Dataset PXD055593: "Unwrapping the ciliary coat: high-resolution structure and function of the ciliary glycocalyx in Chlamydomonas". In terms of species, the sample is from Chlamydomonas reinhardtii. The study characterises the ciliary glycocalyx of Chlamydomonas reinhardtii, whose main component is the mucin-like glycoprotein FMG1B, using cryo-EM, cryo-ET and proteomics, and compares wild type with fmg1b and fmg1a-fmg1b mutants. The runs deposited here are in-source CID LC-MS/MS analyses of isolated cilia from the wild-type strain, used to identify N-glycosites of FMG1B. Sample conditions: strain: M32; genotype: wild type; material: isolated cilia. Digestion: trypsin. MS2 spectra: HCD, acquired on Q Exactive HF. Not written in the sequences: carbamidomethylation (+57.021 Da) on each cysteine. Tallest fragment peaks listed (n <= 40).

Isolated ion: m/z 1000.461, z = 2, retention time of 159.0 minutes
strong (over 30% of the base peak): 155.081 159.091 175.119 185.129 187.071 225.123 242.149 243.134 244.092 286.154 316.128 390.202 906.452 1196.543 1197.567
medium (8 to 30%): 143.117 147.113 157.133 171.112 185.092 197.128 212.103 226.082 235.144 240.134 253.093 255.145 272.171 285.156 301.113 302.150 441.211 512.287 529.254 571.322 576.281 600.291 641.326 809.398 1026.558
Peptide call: [Acetyl]-SIFWEVPNAQGEAPCPR, probability 0.90
Modified residues: acetylation on the N-terminus | Formula: C89H130N24O27S | Intensity explained: 35% | Bond coverage: 8 of 16 | Precursor neutral mass: 1998.907 Da | Order not shown by the fragments: S1-I2, E5-V6, P7-E12, P14-C15
Explained peaks:
159.091  imm W
175.119  y1
225.123  b2-18
243.134  b2
255.145  y2-17
272.171  y2
390.202  b3
529.254  y4
576.281  b4
600.291  y5
1196.543  y11